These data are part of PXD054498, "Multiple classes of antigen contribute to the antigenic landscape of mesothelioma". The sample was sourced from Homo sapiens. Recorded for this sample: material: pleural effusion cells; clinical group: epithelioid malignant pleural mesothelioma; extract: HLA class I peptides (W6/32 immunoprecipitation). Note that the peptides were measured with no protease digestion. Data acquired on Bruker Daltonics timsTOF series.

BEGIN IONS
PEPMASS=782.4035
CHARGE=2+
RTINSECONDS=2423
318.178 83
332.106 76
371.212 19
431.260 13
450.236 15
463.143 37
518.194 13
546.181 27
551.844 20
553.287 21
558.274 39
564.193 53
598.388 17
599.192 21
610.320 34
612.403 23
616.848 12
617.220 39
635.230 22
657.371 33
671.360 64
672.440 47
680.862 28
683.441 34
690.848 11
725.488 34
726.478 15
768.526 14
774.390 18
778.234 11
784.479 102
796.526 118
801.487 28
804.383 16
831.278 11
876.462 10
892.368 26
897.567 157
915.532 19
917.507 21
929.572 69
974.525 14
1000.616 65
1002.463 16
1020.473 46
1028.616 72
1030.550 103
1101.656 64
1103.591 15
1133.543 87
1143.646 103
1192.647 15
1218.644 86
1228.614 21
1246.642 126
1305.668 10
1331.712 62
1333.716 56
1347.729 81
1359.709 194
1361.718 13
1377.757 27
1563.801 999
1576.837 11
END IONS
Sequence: SEDMTAKEKLLLW
Estimated probability: 99%
Theoretical neutral mass: 1562.8014 Da; Matched intensity: 66%; Backbone bonds with an ion: 11 of 12; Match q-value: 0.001; Protein match: Plectin (PLEC, Q15149); Location: 292-304; Species: Homo sapiens; Stretches of unproven order: S1-E2
Peak annotations:
ion	m/z
y2	318.178
b3	332.106
y3	431.260
b4	463.143
b5-H2O	546.181
b10-H2O++	558.274
b5	564.193
y10++	616.848
b6-H2O	617.220
b6	635.230
b12-H2O++	671.360
y5	672.440
y6	801.487
b8	892.368
y7	929.572
y8	1000.616
b9-H2O	1002.463
b9	1020.473
y9	1101.656
b10	1133.543
a11	1218.644
b11-H2O	1228.614
b11	1246.642
a12	1331.712
y11	1347.729
b12	1359.709
prec	1563.801